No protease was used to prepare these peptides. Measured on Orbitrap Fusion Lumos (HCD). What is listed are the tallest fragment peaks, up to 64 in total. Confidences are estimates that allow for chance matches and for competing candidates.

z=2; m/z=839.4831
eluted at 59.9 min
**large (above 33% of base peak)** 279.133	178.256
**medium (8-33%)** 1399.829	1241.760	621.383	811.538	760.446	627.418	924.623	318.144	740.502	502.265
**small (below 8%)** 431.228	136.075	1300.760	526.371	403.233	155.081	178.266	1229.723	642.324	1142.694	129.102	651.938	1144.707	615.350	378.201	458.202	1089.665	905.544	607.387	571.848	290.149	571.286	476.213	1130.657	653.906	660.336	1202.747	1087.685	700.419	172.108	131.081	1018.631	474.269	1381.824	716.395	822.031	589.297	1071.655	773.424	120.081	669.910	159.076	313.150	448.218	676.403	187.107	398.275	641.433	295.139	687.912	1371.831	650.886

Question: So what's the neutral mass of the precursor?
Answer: Result 1676.952 Da; calc: (m/z − 1.00728) × 2.

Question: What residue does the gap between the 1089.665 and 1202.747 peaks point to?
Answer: The interval measures 113.082 and matches leucine or isoleucine (L/I), residue mass 113.084.

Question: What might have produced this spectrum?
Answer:
1. SAPGYLAITKKVAVPY (prob. 99%)

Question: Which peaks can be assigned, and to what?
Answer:
ion	m/z
a2	131.08
Imm-Y	136.08
int(PG)	155.08
b2	159.08
y2	279.13
b4-H2O	295.14
b4	313.15
int(PGY)	318.14
y3	378.20
int(KVAV)	398.28
y4-H2O	431.23
a5	448.22
b5-H2O	458.20
b5	476.21
int(PGYLA)	502.27
b6-H2O	571.29
b6	589.30
int(PGYLAI)	615.35
b7-H2O	642.32
b13++	650.89
b7	660.34
y6	676.40
b14++	700.42
y14++	760.45
b8	773.42
y8	905.54
y9	1018.63
y10-H2O	1071.66
y10	1089.67
b11	1130.66
y11	1202.75
b12	1229.72
b13	1300.76
a14	1371.83
b14-H2O	1381.82
b14	1399.83